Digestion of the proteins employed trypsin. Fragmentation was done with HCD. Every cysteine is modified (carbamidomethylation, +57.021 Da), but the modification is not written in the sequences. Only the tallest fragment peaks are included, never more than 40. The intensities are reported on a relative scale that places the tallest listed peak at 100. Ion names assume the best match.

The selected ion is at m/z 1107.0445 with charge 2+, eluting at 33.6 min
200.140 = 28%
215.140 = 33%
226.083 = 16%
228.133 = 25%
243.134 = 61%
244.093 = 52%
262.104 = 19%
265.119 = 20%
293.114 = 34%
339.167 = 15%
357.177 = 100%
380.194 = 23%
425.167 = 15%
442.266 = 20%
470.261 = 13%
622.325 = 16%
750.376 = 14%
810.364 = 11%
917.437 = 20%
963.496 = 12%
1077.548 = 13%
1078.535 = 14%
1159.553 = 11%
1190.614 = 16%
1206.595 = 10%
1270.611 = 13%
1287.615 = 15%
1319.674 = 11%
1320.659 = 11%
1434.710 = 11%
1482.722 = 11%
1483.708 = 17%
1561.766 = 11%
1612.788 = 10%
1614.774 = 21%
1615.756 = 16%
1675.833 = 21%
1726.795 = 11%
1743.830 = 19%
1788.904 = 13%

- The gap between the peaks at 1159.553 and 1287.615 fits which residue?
  A gap of 128.062 fits glutamine (Q), residue mass 128.059.

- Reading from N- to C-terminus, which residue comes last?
  It is asparagine (N).

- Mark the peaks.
  262.10 [y2]; 425.17 [y3]; 917.44 [y7]; 1159.55 [y9]; 1287.62 [y10]; 1614.77 [y13]; 1743.83 [y14]; 243.13 [b2]; 357.18 [b3]; 470.26 [b4]; 1675.83 [b14]; 1788.90 [b15]; 244.09 [y2-H2O]; 1482.72 [y12-H2O]; 1483.71 [y12-NH3]; 1726.80 [y14-NH3]; 339.17 [b3-H2O]; 810.36 [b7-NH3]; 215.14 [a2]; 442.27 [a4]; 200.14 [internal-NL-CO]; 228.13 [internal-NL]; 265.12 [internal-YE-CO]; 293.11 [internal-YE]; 380.19 [internal-LEH]

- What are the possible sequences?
  LENLENNVQLEHLELYEN
Posterior probability: 99%

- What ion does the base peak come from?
  m/z 357.177 is assigned as b3, that is, the first 3 residues (LEN), charge 1+.

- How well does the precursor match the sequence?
  That is an error of +4.4 ppm, since the calculated m/z is 1107.0397.

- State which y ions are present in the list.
  y2, y3, y7, y9, y10, y13 and y14.